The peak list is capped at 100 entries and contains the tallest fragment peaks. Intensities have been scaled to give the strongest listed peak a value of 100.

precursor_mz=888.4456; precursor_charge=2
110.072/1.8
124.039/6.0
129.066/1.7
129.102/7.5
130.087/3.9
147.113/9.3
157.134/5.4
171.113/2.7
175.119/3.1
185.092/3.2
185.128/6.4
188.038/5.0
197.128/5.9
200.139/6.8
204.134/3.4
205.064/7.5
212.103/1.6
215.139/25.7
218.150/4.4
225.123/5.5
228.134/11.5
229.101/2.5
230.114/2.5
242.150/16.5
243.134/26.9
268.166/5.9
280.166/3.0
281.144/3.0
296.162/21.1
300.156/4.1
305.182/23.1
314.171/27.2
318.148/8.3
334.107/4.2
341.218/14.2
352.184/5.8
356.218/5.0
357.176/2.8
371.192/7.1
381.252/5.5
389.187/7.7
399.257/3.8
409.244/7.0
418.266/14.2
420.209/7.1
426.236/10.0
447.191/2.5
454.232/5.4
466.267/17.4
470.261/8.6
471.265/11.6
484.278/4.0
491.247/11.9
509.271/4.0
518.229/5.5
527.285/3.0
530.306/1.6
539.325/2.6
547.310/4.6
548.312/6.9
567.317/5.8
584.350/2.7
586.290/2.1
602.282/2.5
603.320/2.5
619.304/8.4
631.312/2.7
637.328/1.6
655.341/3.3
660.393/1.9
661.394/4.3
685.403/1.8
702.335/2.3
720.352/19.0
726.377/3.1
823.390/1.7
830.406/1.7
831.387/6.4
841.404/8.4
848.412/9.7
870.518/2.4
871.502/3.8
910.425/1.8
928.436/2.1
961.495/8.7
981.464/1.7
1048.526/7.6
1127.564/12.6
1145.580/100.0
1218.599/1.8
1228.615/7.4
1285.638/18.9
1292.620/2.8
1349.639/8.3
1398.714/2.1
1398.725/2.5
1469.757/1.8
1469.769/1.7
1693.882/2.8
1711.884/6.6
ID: EIALGM(+15.99)PSLQTQADSAK (prob. 99%)
Modifications: oxidation on M6
Theoretical neutral mass: 1774.8771 Da
Error: -0.3 ppm
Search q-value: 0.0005
Protein's organism: Spodoptera frugiperda
Neutral mass: 1774.877 Da
Specificity: one end was not made by the enzyme
Order taken from the database: E1-I2
Annotation: 1145.580 is y11; 314.171 is b3; 243.134 is b2; 215.139 is a2; 305.182 is y3; 296.162 is b3-H2O; 720.352 is y7; 1285.638 is b12; 466.267 is b5-H2O; 242.150 is internal-LQ; 1127.564 is y11-H2O; 491.247 is y5; 426.236 is internal-PSLQ; 848.412 is y8; 147.113 is y1; 961.495 is y9; 619.304 is y6; 318.148 is internal-LGM(+15.99); 1349.639 is y13; 389.187 is internal-ALGM(+15.99); 1048.526 is y10; 205.064 is internal-GM(+15.99); 129.102 is y1-H2O; 1228.615 is y12-CH4SO; 420.209 is y4; 409.244 is b4-H2O; 200.139 is y2-H2O; 831.387 is y8-NH3; 185.128 is internal-IA; 567.317 is b6-CH4SO; 225.123 is b2-H2O; 157.134 is internal-IA-CO; 218.150 is y2; 484.278 is b5; 130.087 is y1-NH3; 655.341 is internal-PSLQTQ; 185.092 is internal-PS; 527.285 is internal-PSLQT; 1292.620 is y12; 631.312 is b6; 171.113 is internal-LG; 603.320 is a6; 1398.725 is y14-CH4SO; 602.282 is y6-NH3; 230.114 is internal-QT; 702.335 is y7-H2O; 1469.757 is y15-CH4SO; 830.406 is y8-H2O; 212.103 is internal-QT-H2O

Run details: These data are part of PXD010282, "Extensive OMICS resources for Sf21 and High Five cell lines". The study's record names Spodoptera frugiperda and Trichoplusia ni. The sample: strain: Sf21; material: cells; extract: tryptic peptides, high pH reversed-phase prefractionated; method: MaxQuant Andromeda peak list, HCD FTMS. For digestion, trypsin was used. Fragments with a clear isotope pattern were recalculated as singly charged ions.